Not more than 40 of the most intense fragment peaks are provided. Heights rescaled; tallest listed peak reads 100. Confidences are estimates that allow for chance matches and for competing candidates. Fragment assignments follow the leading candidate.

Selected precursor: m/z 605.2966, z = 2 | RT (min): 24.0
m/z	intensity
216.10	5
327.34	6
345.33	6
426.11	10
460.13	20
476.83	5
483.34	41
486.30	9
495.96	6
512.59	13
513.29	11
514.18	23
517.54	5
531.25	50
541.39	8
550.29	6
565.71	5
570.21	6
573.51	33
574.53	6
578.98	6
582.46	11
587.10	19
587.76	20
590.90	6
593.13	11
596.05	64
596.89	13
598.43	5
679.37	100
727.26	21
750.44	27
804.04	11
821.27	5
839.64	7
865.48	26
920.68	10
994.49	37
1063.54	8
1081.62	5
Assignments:
216.10	b2
345.33	b3
426.11	y4
460.13	b4
483.34	y5
513.29	b5-H2O
514.18	b5-NH3
531.25	b5
541.39	y11++
582.46	y6
596.05	p-H2O++
679.37	y7
727.26	b7
750.44	y8
865.48	y9
994.49	y10
1063.54	y11-H2O
1081.62	y11
Match: [+57.0215]-ASEDAPVGPGPR
Assignment confidence: 75%
Runners-up: none of these (25%)
Observed mass: 1208.579 Da

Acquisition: Organism: Staphylococcus aureus subsp. aureus str. Newman. The enzyme used for digestion was trypsin. The experiment used CID for fragmentation. MS2 resolution: low (0.5 m/z tolerance).